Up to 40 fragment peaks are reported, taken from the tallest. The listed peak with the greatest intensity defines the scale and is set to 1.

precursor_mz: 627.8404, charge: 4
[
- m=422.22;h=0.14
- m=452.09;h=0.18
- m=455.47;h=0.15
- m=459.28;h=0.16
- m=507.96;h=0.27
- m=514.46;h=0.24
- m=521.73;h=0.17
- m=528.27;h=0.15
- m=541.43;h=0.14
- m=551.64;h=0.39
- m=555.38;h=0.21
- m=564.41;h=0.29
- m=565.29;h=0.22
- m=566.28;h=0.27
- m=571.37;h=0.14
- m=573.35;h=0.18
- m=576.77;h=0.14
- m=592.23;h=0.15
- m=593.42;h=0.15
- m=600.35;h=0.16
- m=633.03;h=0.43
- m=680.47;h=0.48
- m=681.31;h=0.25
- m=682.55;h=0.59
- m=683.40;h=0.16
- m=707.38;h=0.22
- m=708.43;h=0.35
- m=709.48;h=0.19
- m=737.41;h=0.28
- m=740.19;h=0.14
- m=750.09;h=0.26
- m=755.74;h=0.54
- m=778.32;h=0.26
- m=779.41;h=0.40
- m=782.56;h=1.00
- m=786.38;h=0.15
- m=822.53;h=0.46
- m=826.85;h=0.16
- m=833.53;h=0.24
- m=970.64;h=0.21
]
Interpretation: LMEDKNTLSIVPSSGTHIVIEPK, about even
Precursor neutral mass: 2507.332 Da
Ion assignments: 633.03 -> y12++, 682.55 -> y13++, 455.47 -> y13+++, 782.56 -> y15++, 573.35 -> b10++, 600.35 -> b5-NH3+, 755.74 -> y21+++ or b21+++

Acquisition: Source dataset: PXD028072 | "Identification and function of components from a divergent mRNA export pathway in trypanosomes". Organism: Trypanosoma cruzi Dm28c. Experimental condition: strain: Dm28c; genotype: wild type. Proteins were proteolysed with trypsin. Mass spectrometer used: LTQ Orbitrap XL ETD. Fragment tolerance: 0.5 m/z.